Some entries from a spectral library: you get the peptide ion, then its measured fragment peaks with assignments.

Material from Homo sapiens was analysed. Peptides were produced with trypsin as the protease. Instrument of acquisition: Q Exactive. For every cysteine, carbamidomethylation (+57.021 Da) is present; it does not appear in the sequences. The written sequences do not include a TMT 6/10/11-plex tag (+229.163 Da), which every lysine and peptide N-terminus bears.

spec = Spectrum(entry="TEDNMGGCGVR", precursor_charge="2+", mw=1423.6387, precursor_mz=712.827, ions={
    104.053: (12.2, "imm. M"),
    110.071: 8.3,
    112.087: (7.1, "imm. R-NH3"),
    115.086: 5.7,
    116.070: 7.8,
    133.041: (6.1, "imm. C(cam)"),
    158.092: (19.8, "y1-NH3+"),
    173.143: 9.7,
    175.119: (61.7, "y1+"),
    176.159: 13.4,
    178.248: 19.3,
    184.070: 9.1,
    186.153: 9.1,
    188.160: 12.6,
    218.059: (6.1, "internal GC"),
    221.094: 4.7,
    230.170: (81.8, "intact tag"),
    256.663: 5.1,
    259.197: 6.3,
    274.188: (5.3, "y2+"),
    287.192: 12.8,
    303.223: (11.4, "a1+"),
    314.183: (10.8, "y3-NH3+"),
    331.216: (14.2, "b1+"),
    332.935: 5.0,
    376.276: 9.3,
    377.858: 4.9,
    388.463: 5.2,
    430.689: 6.7,
    460.261: (11.1, "b2+"),
    474.212: (6.7, "y4-NH3+"),
    477.286: 5.1,
    480.734: 7.5,
    484.371: 4.7,
    517.340: 9.4,
    548.262: (8.4, "y5+"),
    562.376: 6.4,
    575.288: (55.2, "b3+"),
    605.282: (13.5, "y6+"),
    667.320: 9.6,
    689.331: (49.7, "b4+"),
    736.323: (15.2, "y7+"),
    792.380: (11.8, "a5+"),
    820.370: (27.1, "b5+"),
    832.357: 4.9,
    833.339: (13.4, "y8-NH3+"),
    850.367: (100.0, "y8+"),
    877.391: (15.5, "b6+"),
    934.414: (21.6, "b7+"),
    948.376: 6.8,
    965.390: (29.8, "y9+"),
    1003.434: 6.1,
    1060.450: 6.1,
    1066.448: (10.7, "a8+"),
    1094.439: (25.6, "b8+"),
    1151.464: (23.6, "b9+"),
    1195.482: 20.0,
    1228.024: 5.3,
    1234.499: 5.0,
    1249.496: 11.9,
    1252.508: 11.5,
    1266.523: 19.8,
    1267.521: 39.9,
    1406.624: 5.8
})
Assignment confidence: 99%